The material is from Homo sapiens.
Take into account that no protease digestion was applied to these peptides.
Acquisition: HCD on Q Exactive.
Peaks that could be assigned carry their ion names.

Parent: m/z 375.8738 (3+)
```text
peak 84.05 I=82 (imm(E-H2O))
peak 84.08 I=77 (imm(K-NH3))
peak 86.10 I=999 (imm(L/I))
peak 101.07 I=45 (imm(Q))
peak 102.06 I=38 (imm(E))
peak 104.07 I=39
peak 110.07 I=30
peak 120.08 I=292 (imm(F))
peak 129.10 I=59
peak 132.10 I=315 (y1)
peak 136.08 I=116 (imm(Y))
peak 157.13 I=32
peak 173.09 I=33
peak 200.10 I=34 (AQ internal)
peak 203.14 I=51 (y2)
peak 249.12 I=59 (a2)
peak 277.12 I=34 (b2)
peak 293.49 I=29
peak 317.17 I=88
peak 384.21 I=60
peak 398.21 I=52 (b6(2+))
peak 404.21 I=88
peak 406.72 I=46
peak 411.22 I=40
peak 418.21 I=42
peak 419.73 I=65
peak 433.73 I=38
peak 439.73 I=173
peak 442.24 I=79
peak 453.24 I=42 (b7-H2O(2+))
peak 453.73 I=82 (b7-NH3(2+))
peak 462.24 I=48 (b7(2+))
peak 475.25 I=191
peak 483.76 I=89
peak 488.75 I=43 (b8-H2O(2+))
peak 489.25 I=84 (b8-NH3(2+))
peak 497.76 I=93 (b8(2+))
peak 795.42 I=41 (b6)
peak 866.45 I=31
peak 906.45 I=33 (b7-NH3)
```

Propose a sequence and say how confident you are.
FERKYAQAI
How sure: secure, 98%
Alternative assignments: -

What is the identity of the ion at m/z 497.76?
The peak at m/z 497.76 is the ion b8(2+), which here means the first 8 residues (FERKYAQA), charge 2+.

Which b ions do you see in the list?
b2, b6, b7 and b8.

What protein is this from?
General transcription factor II-I (GTF2I, P78347), residues 369 to 377.

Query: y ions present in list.
y1 and y2.